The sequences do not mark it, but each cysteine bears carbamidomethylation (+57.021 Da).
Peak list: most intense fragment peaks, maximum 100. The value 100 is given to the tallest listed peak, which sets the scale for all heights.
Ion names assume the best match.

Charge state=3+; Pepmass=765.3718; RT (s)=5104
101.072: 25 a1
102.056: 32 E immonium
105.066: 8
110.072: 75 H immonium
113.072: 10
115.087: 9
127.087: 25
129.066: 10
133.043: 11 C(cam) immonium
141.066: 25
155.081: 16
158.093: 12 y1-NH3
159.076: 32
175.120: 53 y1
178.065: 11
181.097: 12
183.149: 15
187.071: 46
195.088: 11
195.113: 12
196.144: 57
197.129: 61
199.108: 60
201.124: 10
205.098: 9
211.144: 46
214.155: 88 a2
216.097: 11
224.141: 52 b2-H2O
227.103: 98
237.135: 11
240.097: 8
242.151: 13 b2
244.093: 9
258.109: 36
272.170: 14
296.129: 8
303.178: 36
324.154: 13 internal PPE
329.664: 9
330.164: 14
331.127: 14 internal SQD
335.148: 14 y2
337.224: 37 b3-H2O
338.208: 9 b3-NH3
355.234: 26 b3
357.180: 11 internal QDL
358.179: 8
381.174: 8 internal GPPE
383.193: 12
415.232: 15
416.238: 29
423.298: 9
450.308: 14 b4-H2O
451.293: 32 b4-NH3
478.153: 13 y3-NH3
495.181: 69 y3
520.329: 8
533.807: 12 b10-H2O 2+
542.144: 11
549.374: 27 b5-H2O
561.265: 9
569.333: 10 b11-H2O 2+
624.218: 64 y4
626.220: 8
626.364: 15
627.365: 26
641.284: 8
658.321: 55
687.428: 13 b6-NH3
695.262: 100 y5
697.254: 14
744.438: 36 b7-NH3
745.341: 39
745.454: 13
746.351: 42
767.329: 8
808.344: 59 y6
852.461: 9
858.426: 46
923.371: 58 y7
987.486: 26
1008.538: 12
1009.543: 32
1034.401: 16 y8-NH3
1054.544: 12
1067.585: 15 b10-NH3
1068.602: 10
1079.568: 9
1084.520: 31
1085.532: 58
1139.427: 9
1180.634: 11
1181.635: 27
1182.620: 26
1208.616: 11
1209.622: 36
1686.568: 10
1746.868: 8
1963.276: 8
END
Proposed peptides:
1. QLIIVHGPPEASQDLAECCR at M+1 (prob. 70%)
2. QLIIVHGPPEASQ[Deamidated]DLAECCR (prob. 15%)
Protein: Cleavage and polyadenylation specificity factor subunit 2 (CPSF2, Q9P2I0) | Species: Homo sapiens | Neutral mass: 2293.094 Da (M+1 peak)

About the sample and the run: The biological source of the sample is Homo sapiens. The sample: strain: primary human umbilical vein endothelial cells (HUVEC); material: cells; extract: nuclear protein fraction; treatment: untreated control; method: Q Exactive, data-dependent label-free. Proteolysis was carried out with trypsin. The method of fragmentation was HCD.